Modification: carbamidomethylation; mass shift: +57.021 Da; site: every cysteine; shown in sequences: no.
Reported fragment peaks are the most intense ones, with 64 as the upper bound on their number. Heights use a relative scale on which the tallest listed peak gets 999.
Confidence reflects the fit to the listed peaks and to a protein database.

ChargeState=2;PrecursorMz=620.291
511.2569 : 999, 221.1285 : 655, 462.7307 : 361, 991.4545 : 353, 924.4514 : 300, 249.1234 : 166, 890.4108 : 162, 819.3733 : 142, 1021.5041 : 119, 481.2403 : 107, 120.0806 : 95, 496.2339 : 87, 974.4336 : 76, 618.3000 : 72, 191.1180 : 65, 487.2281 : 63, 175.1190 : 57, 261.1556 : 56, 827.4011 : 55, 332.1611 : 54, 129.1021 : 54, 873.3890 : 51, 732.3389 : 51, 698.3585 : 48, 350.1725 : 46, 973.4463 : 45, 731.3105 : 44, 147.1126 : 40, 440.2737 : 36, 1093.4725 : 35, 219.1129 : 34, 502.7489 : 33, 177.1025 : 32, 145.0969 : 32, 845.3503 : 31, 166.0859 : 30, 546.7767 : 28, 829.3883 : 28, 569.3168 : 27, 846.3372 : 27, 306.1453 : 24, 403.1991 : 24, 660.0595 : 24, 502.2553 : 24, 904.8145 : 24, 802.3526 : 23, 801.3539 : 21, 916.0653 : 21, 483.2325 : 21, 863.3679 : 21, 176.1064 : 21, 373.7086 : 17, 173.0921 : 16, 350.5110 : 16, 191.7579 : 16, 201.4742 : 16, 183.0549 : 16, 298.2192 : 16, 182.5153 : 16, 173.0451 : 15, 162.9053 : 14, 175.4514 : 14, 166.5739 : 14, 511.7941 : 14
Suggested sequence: TFTASNHGYNK [0.99]
Matched intensity: 48% | Backbone bonds with an ion: 8 of 10 | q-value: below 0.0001 | Protein match: L,D-transpeptidase catalytic domain (Fjoh_3199, A5FF01) | Species: Flavobacterium johnsoniae | Stretches of unproven order: T1-F2, G8-Y9
Annotated peaks:
m/z 221.1285: a2
m/z 991.4545: y9
m/z 249.1234: b2
m/z 890.4108: y8
m/z 819.3733: y7
m/z 481.2403: y4
m/z 120.0806: immonium F
m/z 496.2339: y9++
m/z 974.4336: y9-NH3
m/z 618.3000: y5
m/z 487.2281: y9-H2O++
m/z 261.1556: y2
m/z 332.1611: b3-H2O
m/z 129.1021: y1-H2O
m/z 873.3890: y8-NH3
m/z 732.3389: y6
m/z 350.1725: b3
m/z 973.4463: y9-H2O
m/z 147.1126: y1
m/z 1093.4725: b10
m/z 145.0969: int(TA-CO)
m/z 403.1991: b4-H2O
m/z 802.3526: y7-NH3
m/z 173.0921: int(TA)

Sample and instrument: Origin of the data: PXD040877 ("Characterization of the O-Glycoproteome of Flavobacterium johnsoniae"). The biological material was derived from Flavobacterium johnsoniae UW101. Conditions of this sample: strain: UW101; extract: SDS-PAGE gel bands, trypsin digest. The peptides result from digestion with trypsin. Spectra were acquired on Orbitrap Fusion Lumos.